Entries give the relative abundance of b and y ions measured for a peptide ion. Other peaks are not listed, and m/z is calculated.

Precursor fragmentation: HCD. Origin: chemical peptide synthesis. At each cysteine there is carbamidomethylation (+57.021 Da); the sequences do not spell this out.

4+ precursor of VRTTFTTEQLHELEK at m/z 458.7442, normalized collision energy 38
147.113		52 "y1"
256.177		16 "b2"
276.155		18 "y2"
303.174		6 "b5^2+"
328.174		9 "y5^2+"
357.224		14 "b3"
389.239		21 "y3"
458.272		100 "b4"
513.267		7 "y8^2+"
518.282		26 "y4"
563.791		7 "y9^2+"
605.341		40 "b5"
655.341		40 "y5"
768.425		22 "y6"
896.484		13 "y7"
1025.526		8 "y8"

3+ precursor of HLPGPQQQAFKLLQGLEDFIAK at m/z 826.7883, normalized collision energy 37
147.113		17 "y1"
218.150		24 "y2"
251.150		100 "b2"
315.672		2 "b6^2+"
331.234		9 "y3"
405.224		2 "b4"
478.302		12 "y4"
593.329		7 "y5"
630.336		3 "b6"
722.372		5 "y6"
758.394		7 "b7"
886.453		3 "b8"
892.477		9 "y8"
1020.536		6 "y9"
1104.558		5 "b10"
1114.607		9 "y20^2+"
1133.620		8 "y10"
1246.704		6 "y11"

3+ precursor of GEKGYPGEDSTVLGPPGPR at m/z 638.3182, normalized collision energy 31
175.119		1 "y1"
187.071		2 "b2"
213.627		1 "y4^2+"
262.153		21 "y5^2+"
290.664		2 "y6^2+"
315.166		1 "b3"
329.193		2 "y3"
345.166		1 "b7^2+"
347.206		2 "y7^2+"
372.188		2 "b4"
409.688		1 "b8^2+"
426.246		13 "y4"
467.201		4 "b9^2+"
510.717		1 "b10^2+"
523.299		46 "y5"
535.251		18 "b5"
561.241		3 "b11^2+"
580.320		100 "y6"
610.775		3 "b12^2+"
632.304		4 "b6"
667.317		1 "b13^2+"
689.325		3 "b7"
689.852		2 "y14^2+"
693.404		71 "y7"
695.828		1 "b14^2+"
792.473		15 "y8"
818.368		5 "b8"
893.520		5 "y9"
933.395		6 "b9"
980.552		2 "y10"
1020.427		2 "b10"
1095.579		1 "y11"
1121.475		8 "b11"
1220.543		10 "b12"
1333.627		1 "b13"
1390.649		1 "b14"

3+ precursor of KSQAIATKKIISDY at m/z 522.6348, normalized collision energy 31
182.081		100 "y1"
216.134		4 "b2"
264.661		2 "b5^2+"
297.108		37 "y2"
300.179		1 "b6^2+"
344.193		4 "b3"
384.140		12 "y3"
415.230		21 "b4"
433.753		3 "y7^2+"
478.798		11 "b9^2+"
484.277		6 "y8^2+"
497.224		3 "y4"
519.795		5 "y9^2+"
528.314		20 "b5"
535.340		24 "b10^2+"
576.337		5 "y10^2+"
591.882		31 "b11^2+"
599.351		11 "b6"
610.308		2 "y5"
611.856		6 "y11^2+"
635.398		21 "b12^2+"
675.885		9 "y12^2+"
692.912		57 "b13^2+"
700.399		5 "b7"
719.401		46 "y13^2+"
738.403		9 "y6"
828.494		5 "b8"
866.498		6 "y7"
956.589		1 "b9"
967.546		6 "y8"
1038.583		9 "y9"
1069.673		1 "b10"
1151.667		2 "y10"
1222.704		2 "y11"

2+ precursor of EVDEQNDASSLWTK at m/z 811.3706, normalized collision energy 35
147.113		58 "y1"
229.118		41 "b2"
248.160		84 "y2"
344.145		15 "b3"
434.240		100 "y3"
547.324		29 "y4"
634.356		33 "y5"
721.388		49 "y6"
792.425		47 "y7"
907.452		32 "y8"
1021.495		43 "y9"
1393.623		18 "y12"

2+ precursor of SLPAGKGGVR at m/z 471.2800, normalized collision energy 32
175.119		4 "y1"
201.123		5 "b2"
287.177		2 "y6^2+"
298.176		1 "b3"
322.696		7 "y7^2+"
331.209		1 "y3"
371.222		100 "y8^2+"
388.230		7 "y4"
426.235		1 "b5"
427.764		1 "y9^2+"
516.325		3 "y5"
573.347		16 "y6"
644.384		12 "y7"
741.437		30 "y8"

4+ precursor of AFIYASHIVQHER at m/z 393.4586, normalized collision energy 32
175.119		19 "y1"
219.113		19 "b2"
221.114		1 "y3^2+"
304.162		10 "y2"
306.835		2 "y7^3+"
334.677		1 "y5^2+"
335.846		4 "y8^3+"
359.525		3 "y9^3+"
391.219		4 "y6^2+"
413.879		4 "y10^3+"
441.220		25 "y3"
459.749		41 "y7^2+"
495.260		4 "b4"
503.265		32 "y8^2+"
538.783		36 "y9^2+"
569.279		35 "y4"
620.315		37 "y10^2+"
653.329		1 "b6"
668.347		100 "y5"
781.432		65 "y6"
918.490		10 "y7"
1005.522		11 "y8"
1076.560		3 "y9"

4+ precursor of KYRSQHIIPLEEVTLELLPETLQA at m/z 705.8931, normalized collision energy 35
218.114		41 "y2"
331.198		6 "y3"
375.217		2 "b9^3+"
400.712		5 "b6^2+"
432.245		5 "y4"
455.926		4 "b11^3+"
457.254		22 "b7^2+"
498.940		11 "b12^3+"
513.796		41 "b8^2+"
531.963		5 "b13^3+"
561.288		1 "y5"
562.322		6 "b9^2+"
565.646		28 "b14^3+"
603.340		2 "b15^3+"
618.864		17 "b10^2+"
646.355		10 "b16^3+"
658.341		73 "y6"
663.357		2 "b5"
683.385		50 "b11^2+"
747.907		100 "b12^2+"
771.425		18 "y7"
797.441		49 "b13^2+"
800.416		4 "b6"
847.965		54 "b14^2+"
904.507		25 "b15^2+"
913.500		13 "b7"
969.028		83 "b16^2+"
1025.570		44 "b17^2+"
1026.584		63 "b8"
1082.112		24 "b18^2+"
1236.721		2 "b10"

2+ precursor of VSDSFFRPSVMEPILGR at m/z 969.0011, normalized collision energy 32
175.119		9 "y1"
555.361		39 "y5"
627.853		5 "y11^2+"
740.350		4 "b13^2+"
815.444		5 "y7"
818.437		100 "y14^2+"
839.405		10 "b7"
875.951		9 "y15^2+"
1098.598		39 "y10"
1122.558		3 "b10"
1253.598		5 "b11"
1382.641		32 "b12"
1592.778		6 "b14"
1762.883		6 "b16"

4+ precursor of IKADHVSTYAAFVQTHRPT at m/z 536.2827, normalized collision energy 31
120.066		21 "y1"
217.118		45 "y2"
242.186		13 "b2"
255.643		11 "y4^2+"
283.158		25 "b5^2+"
306.167		12 "y5^2+"
329.179		2 "y8^3+"
332.692		21 "b6^2+"
370.196		13 "y6^2+"
373.219		30 "y3"
376.208		18 "b7^2+"
419.730		29 "y7^2+"
426.732		6 "b8^2+"
428.250		3 "b4"
430.891		3 "y11^3+"
493.264		34 "y8^2+"
508.264		28 "b9^2+"
510.278		51 "y4"
528.783		43 "y9^2+"
543.783		39 "b10^2+"
564.301		65 "y10^2+"
565.309		98 "b5"
572.294		22 "y15^3+"
579.301		67 "b11^2+"
611.326		86 "y5"
634.315		100 "y17^3+"
645.833		50 "y11^2+"
652.835		31 "b12^2+"
664.378		8 "b6"
677.013		86 "y18^3+"
696.357		34 "y12^2+"
702.370		6 "b13^2+"
739.385		96 "y6"
739.873		91 "y13^2+"
751.410		6 "b7"
789.407		22 "y14^2+"
838.453		38 "y7"
852.457		5 "b8"
857.937		5 "y15^2+"
985.521		19 "y8"
1056.558		11 "y9"
1127.596		7 "y10"
1157.595		12 "b11"
1290.659		4 "y11"

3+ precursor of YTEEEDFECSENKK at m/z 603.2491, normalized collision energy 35
147.113		43 "y1"
265.118		41 "b2"
275.208		23 "y2"
303.166		4 "y5^2+"
383.182		20 "y6^2+"
389.251		37 "y3"
447.703		8 "y7^2+"
518.293		19 "y4"
521.237		36 "y8^2+"
605.325		57 "y5"
643.272		35 "y10^2+"
707.793		45 "y11^2+"
765.356		100 "y6"
767.273		7 "b6"
772.315		45 "y12^2+"
822.838		41 "y13^2+"
894.399		68 "y7"
1041.467		41 "y8"
1156.494		35 "y9"
1285.536		26 "y10"
1414.579		11 "y11"

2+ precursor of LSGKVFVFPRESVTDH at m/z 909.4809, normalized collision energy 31
156.077		100 "y1"
201.123		8 "b2"
258.145		2 "b3"
271.104		26 "y2"
372.151		22 "y3"
386.240		41 "b4"
471.220		6 "y4"
485.308		91 "b5"
558.252		4 "y5"
632.377		34 "b6"
667.330		4 "y11^2+"
716.865		5 "y12^2+"
731.445		28 "b7"
774.433		2 "b14^2+"
780.912		6 "y13^2+"
809.423		12 "y14^2+"
831.946		16 "b15^2+"
843.396		5 "y7"
852.939		11 "y15^2+"
878.513		17 "b8"
940.448		54 "y8"
1087.517		64 "y9"
1186.585		41 "y10"
1260.710		2 "b11"
1333.654		86 "y11"
1432.722		37 "y12"
1446.810		6 "b13"
1547.858		5 "b14"
1662.885		18 "b15"

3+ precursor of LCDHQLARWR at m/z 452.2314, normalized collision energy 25
175.119		2 "y1"
274.122		8 "b2"
294.672		1 "y4^2+"
327.637		1 "b5^2+"
351.214		1 "y5^2+"
361.198		2 "y2"
389.149		2 "b3"
415.243		5 "y6^2+"
483.773		41 "y7^2+"
497.748		1 "b8^2+"
526.208		1 "b4"
541.286		78 "y8^2+"
588.336		1 "y4"
590.788		1 "b9^2+"
621.301		100 "y9^2+"
654.266		1 "b5"
701.421		1 "y5"